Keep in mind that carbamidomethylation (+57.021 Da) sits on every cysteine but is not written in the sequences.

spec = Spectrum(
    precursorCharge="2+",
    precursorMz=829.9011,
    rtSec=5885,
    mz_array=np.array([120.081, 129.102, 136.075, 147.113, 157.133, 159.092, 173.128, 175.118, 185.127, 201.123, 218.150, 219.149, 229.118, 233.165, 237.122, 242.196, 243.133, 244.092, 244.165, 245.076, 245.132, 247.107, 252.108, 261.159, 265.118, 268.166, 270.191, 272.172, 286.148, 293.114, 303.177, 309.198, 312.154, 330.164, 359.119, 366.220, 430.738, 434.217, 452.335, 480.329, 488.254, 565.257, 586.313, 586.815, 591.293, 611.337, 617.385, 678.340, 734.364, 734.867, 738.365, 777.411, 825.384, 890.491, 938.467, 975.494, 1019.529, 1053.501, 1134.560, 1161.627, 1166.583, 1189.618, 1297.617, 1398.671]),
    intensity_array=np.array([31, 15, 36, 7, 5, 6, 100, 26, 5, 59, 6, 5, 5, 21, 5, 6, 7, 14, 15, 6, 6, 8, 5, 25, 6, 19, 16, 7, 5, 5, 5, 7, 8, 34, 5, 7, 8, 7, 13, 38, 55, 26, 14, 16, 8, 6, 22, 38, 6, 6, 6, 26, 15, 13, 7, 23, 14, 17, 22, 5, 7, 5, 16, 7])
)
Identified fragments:
147.11  y1+
218.15  y2+
591.29  y5+
738.37  y6+
825.38  y7+
938.47  y8+
1053.50  y9+
1166.58  y10+
201.12  b2+
330.16  b3+
129.10  y1-H2O+
312.15  b3-H2O+
173.13  a2+
120.08  Imm-F
136.08  Imm-Y
Possible peptides:
1. SLEYLDLSFNQMAK, almost certain
PTMs: none; Formula: C74H115N17O24S; Theoretical neutral mass: 1657.8022 Da; Precursor error: -8.7 ppm; Share of listed intensity explained: 36%; Backbone bonds with an ion: 10 of 13; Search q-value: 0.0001; Species: Felis catus; Measured neutral mass: 1657.788 Da; Stretches of unproven order: S1-L2, N10-M12
Likely also present: RIPIHNEDITYDELVLMMQR/3 at m/z 829.42, with y1+ 175.12, b2+ 270.19, y2+ 303.18, y3+ 434.22, b4+ 480.33, y4+ 565.26, b5+ 617.39, y5+ 678.34, y6+ 777.41, y7+ 890.49, b8+ 975.49, y9+ 1134.56, y10+ 1297.62, y11+ 1398.67

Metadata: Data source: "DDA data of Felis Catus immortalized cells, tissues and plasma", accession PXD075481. Sample species: Felis catus. Sample details: material: brain tissue; health: healthy. Digestion was done with trypsin. Mass spectrometer: Q Exactive HF. Fragmentation method: HCD.